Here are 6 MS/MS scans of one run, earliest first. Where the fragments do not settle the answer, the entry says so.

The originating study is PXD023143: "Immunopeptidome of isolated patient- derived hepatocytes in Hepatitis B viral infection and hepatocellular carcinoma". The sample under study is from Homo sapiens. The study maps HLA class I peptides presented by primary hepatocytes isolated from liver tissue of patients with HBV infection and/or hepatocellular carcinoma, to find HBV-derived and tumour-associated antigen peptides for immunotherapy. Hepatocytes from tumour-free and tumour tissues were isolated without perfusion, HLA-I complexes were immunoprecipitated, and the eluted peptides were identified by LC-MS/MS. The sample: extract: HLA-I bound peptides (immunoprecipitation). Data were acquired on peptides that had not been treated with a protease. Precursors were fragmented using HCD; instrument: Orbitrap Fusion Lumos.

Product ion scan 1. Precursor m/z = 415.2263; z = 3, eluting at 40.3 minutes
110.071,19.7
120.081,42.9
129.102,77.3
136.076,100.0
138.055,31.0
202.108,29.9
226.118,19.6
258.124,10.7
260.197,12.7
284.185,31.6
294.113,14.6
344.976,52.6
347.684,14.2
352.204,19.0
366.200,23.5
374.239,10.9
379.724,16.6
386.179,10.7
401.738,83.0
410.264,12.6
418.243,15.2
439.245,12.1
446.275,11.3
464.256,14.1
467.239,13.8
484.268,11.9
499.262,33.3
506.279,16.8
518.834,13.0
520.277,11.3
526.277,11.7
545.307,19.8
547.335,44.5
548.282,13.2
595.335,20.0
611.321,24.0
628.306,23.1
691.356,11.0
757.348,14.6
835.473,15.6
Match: IRNDEELNKL
Match probability: 90%
Other possibilities: none
Calculated monoisotopic mass: 1242.6568 Da; Matched intensity: 10%; Order taken from the database: I1-D4, K9-L10
Annotated peaks: 260.197 y2 | 374.239 y3 | 499.262 b4 | 628.306 b5 | 757.348 b6

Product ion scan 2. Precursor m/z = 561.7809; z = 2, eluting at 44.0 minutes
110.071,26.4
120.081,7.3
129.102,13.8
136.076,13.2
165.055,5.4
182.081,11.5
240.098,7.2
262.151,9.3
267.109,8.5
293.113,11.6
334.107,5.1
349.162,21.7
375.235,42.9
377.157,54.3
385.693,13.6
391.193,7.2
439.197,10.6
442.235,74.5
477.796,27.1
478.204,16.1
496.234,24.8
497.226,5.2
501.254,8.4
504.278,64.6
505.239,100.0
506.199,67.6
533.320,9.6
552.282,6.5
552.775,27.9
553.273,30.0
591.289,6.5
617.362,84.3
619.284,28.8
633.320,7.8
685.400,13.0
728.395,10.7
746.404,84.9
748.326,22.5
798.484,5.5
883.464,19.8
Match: [Gln->pyro-Glu]-QQHEIESRI
Match probability: 99%
Other possibilities: none
Calculated monoisotopic mass: 1121.5465 Da; Matched intensity: 71%; Order taken from the database: Q1-Q2, S7-R8
Annotated peaks: 110.071 imm(H) | 240.098 b2 | 267.109 int(HE) | 349.162 a3 | 375.235 y3 | 377.157 b3 | 442.235 y7²⁺ | 478.204 a4 | 496.234 b8²⁺ | 504.278 y4 | 506.199 b4 | 552.775 precursor-H2O²⁺ | 553.273 precursor-NH3²⁺ | 591.289 a5 | 617.362 y5 | 619.284 b5 | 728.395 y6-H2O | 746.404 y6 | 748.326 b6 | 883.464 y7

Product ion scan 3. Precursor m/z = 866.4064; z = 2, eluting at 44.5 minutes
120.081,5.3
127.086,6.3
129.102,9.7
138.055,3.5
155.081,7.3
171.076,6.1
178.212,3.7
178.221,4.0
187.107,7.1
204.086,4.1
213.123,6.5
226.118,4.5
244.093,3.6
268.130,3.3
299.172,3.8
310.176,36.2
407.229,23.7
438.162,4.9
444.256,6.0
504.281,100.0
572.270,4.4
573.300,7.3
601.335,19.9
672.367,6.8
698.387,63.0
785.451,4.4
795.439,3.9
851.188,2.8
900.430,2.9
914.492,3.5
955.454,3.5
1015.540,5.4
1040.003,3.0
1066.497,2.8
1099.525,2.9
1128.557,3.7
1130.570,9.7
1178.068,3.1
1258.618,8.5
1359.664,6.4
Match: EDQTQDTELVETRPA
Match probability: 99%
Other possibilities: none
Calculated monoisotopic mass: 1730.7959 Da; Matched intensity: 16%; Order taken from the database: E1-Q3, T12-R13, P14-A15
Annotated peaks: 187.107 y2 | 444.256 y4 | 573.300 y5 | 672.367 y6 | 785.451 y7 | 914.492 y8 | 1015.540 y9 | 1130.570 y10 | 1258.618 y11 | 1359.664 y12

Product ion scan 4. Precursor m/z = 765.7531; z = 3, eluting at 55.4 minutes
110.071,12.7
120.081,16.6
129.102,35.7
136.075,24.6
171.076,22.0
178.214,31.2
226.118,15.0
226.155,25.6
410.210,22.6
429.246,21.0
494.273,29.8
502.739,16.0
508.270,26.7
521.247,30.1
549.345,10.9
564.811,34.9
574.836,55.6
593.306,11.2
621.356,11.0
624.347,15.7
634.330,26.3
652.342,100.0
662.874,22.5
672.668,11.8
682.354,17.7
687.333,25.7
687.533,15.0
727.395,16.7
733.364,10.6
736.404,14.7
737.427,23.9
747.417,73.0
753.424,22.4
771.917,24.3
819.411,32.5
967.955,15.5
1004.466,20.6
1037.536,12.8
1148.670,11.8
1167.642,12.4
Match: RVAPEEHPVLLTEAPLNPKAN
Match probability: 90%
Other possibilities: none
Calculated monoisotopic mass: 2294.2383 Da; Matched intensity: 33%; Order taken from the database: R1-E6, P8-V9, T12-E13, P15-N17, P18-N21
Annotated peaks: 110.071 imm(H) | 120.081 b2-NH3²⁺ | 410.210 b7²⁺ | 429.246 y4 | 508.270 b9²⁺ | 564.811 b10²⁺ | 621.356 b11²⁺ | 662.874 b12-H2O²⁺ | 682.354 b6 | 727.395 b13-H2O²⁺ | 736.404 b13²⁺ | 753.424 y7 | 771.917 b14²⁺ | 819.411 b7 | 1037.536 y10-NH3 | 1167.642 y11

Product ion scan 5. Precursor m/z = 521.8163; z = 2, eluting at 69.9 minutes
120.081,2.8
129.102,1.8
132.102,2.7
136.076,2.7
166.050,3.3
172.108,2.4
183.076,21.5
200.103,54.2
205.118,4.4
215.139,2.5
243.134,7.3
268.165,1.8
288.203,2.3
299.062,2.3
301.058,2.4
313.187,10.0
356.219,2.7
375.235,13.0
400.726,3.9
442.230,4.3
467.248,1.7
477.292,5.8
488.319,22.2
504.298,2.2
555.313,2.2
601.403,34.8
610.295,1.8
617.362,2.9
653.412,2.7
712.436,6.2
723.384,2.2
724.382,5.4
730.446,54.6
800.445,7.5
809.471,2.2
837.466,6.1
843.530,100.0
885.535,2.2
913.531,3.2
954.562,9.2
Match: AQLELISRI
Match probability: 65%
Other possibilities: AQLELISRL (35%)
Annotated peaks under the best match: 132.102 y1 | 172.108 a2 | 183.076 b2-NH3 | 200.103 b2 | 215.139 int(LE-CO) | 243.134 int(LE) | 288.203 y2 | 313.187 b3 | 356.219 int(LEL) | 375.235 y3 | 442.230 b4 | 477.292 y8-H2O²⁺ | 488.319 y4 | 555.313 b5 | 601.403 y5 | 712.436 y6-H2O | 730.446 y6 | 843.530 y7 | 954.562 y8-NH3

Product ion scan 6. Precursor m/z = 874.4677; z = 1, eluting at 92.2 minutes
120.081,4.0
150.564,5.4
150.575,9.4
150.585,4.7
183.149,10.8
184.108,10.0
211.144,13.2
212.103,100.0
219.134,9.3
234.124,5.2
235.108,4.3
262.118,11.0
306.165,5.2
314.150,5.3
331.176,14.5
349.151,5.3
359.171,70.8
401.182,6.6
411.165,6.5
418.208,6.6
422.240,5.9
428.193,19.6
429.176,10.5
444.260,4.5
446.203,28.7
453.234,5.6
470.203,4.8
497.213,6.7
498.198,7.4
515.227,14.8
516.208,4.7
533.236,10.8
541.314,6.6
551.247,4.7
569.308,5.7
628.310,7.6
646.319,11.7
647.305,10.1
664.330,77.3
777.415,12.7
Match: PLPNFSSL
Match probability: 99%
Other possibilities: none
Calculated monoisotopic mass: 873.4596 Da; Matched intensity: 52%; Order taken from the database: P3-N4, S7-L8
Annotated peaks: 120.081 imm(F) | 183.149 a2 | 211.144 b2 | 219.134 y2 | 306.165 y3 | 349.151 int(NFS) | 359.171 int(PNF) | 422.240 b4 | 446.203 int(PNFS) | 453.234 y4 | 533.236 int(PNFSS) | 541.314 a5 | 569.308 b5 | 646.319 y6-H2O | 647.305 y6-NH3 | 664.330 y6 | 777.415 y7